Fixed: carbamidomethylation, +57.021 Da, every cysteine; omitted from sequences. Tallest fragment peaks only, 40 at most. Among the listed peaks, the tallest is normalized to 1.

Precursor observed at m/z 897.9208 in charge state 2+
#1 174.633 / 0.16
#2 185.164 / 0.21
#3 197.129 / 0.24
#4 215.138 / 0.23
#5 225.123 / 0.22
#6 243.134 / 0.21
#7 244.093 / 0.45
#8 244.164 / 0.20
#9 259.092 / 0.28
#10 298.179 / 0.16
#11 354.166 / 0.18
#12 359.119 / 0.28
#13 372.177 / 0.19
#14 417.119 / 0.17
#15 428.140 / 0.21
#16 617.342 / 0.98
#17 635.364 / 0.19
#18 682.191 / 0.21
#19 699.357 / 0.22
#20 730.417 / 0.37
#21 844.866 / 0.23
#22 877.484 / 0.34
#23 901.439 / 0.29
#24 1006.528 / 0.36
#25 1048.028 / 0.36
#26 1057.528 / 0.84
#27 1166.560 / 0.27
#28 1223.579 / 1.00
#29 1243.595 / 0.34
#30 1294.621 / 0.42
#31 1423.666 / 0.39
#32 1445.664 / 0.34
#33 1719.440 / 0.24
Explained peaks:
| m/z | ion |
|---|---|
| 617.342 | y5 |
| 730.417 | y6 +I |
| 877.484 | y7 +F |
| 1006.528 | y8 +E |
| 1166.560 | y9 +C |
| 1223.579 | y10 +G |
| 1294.621 | y11 +A |
| 1423.666 | y12 +E |
| 243.134 | b2 +EL |
| 372.177 | b3 +E |
| 225.123 | b2-H2O |
| 354.166 | b3-H2O |
| 215.138 | a2 |
| 259.092 | int EE |
Possible sequences:
1. ELEEAGCEFISQNIR	99%
Molecular formula: C75H119N21O28S
Precursor error: +0.9 ppm
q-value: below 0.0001
Source protein: Sulfur oxidation protein SoxB (soxB, O67671)
Protein positions: 192-206

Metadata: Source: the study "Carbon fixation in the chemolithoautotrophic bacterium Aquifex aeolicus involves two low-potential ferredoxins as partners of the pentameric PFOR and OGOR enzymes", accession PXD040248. The biological source of the sample is Aquifex aeolicus. Recorded for this sample: strain: VF5; material: cells; medium: SME mineral medium with H2/CO2 and thiosulfate; time: late exponential phase; extract: soluble fraction. Proteolytic enzyme: trypsin. The mass spectrometer used was Q Exactive, with HCD as the fragmentation method.